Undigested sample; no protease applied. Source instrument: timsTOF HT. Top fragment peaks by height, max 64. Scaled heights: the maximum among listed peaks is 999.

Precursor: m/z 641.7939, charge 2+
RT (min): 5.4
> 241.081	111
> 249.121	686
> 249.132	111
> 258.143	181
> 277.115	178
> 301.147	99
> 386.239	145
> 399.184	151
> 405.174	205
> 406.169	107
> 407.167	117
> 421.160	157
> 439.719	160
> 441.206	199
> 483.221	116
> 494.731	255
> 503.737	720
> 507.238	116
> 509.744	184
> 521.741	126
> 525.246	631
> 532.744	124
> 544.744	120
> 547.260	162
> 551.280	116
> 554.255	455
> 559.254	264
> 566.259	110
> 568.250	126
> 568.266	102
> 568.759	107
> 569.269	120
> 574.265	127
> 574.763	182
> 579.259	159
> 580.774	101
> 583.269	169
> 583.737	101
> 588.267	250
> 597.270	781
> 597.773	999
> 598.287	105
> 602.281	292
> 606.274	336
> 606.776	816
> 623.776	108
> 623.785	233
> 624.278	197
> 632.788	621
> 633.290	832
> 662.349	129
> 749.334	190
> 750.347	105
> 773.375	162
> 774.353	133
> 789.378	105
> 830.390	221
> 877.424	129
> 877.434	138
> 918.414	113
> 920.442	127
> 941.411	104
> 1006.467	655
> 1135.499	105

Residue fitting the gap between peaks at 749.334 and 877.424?
The spacing comes out at 128.090. That corresponds to lysine (K), residue mass 128.095.

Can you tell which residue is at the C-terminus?
Residue: alanine (A).

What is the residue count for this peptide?
Number of residues: 11.

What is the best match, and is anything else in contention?
FEEKKEEEGSA
Probability: 99%

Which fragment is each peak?
597.773: b10^2 M+1; 633.290: parent-NH3^2; 597.270: b10^2; 503.737: y9^2; 249.121: a2; 1006.467: y9; 525.246: b8^2; 632.788: parent-H2O^2; 559.254: y10-H2O^2; 494.731: y9-H2O^2; 588.267: b10-H2O^2; 749.334: y7; 258.143: EK internal; 277.115: b2; 773.375: b6-H2O; 386.239: EKK internal; 774.353: b6-NH3; 662.349: b5; 877.424: y8; 920.442: b7; 544.744: b9-H2O^2; 406.169: b3; 1135.499: y10; 568.266: y10^2

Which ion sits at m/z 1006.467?
The peak at m/z 1006.467 comes from y9, that is, the last 9 residues (EKKEEEGSA), charge 1+.

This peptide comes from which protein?
Chromogranin-A (Chga, P26339), residues 421 to 431.

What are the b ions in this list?
b2, b3, b5, b7, b8 and b10.